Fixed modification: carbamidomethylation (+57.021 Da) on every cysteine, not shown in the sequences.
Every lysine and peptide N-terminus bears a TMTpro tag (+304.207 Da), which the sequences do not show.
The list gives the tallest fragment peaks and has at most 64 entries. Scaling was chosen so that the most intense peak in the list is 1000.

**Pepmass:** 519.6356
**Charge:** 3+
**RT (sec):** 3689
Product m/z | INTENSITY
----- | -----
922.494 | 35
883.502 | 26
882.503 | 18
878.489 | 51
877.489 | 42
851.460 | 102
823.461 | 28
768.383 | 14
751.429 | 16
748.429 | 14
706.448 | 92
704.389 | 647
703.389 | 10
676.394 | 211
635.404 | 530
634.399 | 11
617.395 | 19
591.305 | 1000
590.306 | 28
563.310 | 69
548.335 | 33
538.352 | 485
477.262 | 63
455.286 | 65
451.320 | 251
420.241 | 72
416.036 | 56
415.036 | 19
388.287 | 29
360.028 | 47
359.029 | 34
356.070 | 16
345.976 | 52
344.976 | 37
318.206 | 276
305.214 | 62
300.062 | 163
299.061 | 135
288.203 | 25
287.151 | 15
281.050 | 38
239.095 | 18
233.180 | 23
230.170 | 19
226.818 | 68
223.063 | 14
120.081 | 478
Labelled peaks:
451.320 → y1
538.352 → y2
635.404 → y3
318.206 → y3 2+
706.448 → y4
420.241 → b1
477.262 → b2
591.305 → b3
704.389 → b4
851.460 → b5
922.494 → b6
617.395 → y3-H2O
563.310 → a3
676.394 → a4
823.461 → a5
120.081 → imm F
305.214 → cleaved tag
Peptide call: DGNIFAPSK [secure, 99%]
Precursor mass error: -0.4 ppm | Explained intensity: 80% | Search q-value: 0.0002 | Order not fixed by the main ion series: none

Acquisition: The proteins underwent trypsin digestion. Tandem mass spectra were obtained on Orbitrap Fusion Lumos.